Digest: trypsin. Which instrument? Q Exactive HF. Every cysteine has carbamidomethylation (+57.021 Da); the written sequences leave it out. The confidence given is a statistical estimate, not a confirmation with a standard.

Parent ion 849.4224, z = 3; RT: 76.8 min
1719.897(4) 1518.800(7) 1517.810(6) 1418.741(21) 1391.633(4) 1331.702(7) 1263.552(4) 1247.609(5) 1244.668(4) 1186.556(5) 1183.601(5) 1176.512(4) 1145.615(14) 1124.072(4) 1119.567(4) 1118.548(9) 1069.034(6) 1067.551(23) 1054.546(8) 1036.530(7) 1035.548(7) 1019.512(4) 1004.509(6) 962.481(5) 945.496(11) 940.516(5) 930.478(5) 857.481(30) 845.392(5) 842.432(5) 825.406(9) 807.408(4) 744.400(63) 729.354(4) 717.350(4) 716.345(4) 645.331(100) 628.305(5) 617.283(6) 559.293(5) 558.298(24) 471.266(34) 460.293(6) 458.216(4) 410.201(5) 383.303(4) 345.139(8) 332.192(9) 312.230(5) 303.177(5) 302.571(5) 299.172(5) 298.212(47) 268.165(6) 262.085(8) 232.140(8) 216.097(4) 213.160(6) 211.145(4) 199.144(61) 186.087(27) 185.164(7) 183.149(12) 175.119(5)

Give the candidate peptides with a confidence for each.
  GQLGASNTITQDLENM[Oxidation]LVSSPAAGR - firm, 99%

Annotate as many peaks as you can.
y7 645.33; y8 744.40; y5 471.27; y9 857.48; b2 186.09; y6 558.30; y11 1118.55; b9-NH3 825.41; int(NM[Oxidation]) 262.09; y2 232.14; int(TQD) 345.14; int(LV-CO) 185.16; y10 1004.51; int(LV) 213.16; b9 842.43; y1 175.12; y12-CH4SO 1183.60; b12 1186.56; b7 628.31; y10-CH4SO 940.52; b5-NH3 410.20; y3 303.18; y12 1247.61; b3 299.17; b8 729.35; int(NT) 216.10

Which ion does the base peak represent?
That's y7 at m/z 645.331, in other words the last 7 residues (SSPAAGR), charge 1+.

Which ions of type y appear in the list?
y1, y2, y3, y5, y6, y7, y8, y9, y10, y11 and y12.